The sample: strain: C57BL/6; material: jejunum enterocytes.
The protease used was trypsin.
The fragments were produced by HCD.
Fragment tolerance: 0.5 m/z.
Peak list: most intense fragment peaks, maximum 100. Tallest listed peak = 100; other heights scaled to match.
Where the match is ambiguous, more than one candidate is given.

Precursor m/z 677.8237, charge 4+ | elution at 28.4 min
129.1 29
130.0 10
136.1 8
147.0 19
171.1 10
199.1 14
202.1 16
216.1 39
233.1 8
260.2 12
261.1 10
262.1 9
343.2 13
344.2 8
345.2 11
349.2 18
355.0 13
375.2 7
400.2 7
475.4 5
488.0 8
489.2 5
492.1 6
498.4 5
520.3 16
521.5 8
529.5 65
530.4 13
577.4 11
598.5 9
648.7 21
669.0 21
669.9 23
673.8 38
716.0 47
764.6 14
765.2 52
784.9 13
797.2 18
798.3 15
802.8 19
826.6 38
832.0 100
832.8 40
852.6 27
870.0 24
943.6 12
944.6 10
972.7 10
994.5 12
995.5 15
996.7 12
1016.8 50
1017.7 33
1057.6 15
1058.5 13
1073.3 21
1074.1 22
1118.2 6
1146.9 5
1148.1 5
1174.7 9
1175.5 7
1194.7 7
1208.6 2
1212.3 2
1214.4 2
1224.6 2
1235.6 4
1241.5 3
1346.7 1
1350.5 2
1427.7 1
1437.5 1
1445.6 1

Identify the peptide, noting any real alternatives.
#1 TNSNFIAQEHKEDHPYNYPYLK	high

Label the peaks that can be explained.
y(1)-H2O (129.1) | imm. Y (136.1) | y(1) (147.0) | b(2)-NH3 (199.1) | b(2) (216.1) | y(2) (260.2) | b(4)-NH3 (400.2) | y(4) (520.3) | y(8)^2+ (529.5) | y(17)^3+ (716.0) | y(19)^3+ (802.8) | b(14)^2+ (826.6) | y(20)^3+ (832.0) | y(13)^2+ (852.6) | y(21)^3+ (870.0) | y(7)-NH3 (943.6) | y(16)^2+ (1016.8) | y(8) (1057.6) | y(17)^2+ (1073.3) | y(18)^2+ (1146.9)

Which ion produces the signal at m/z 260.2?
For m/z 260.2, the assignment is y(2): the last 2 residues (LK), charge 1+.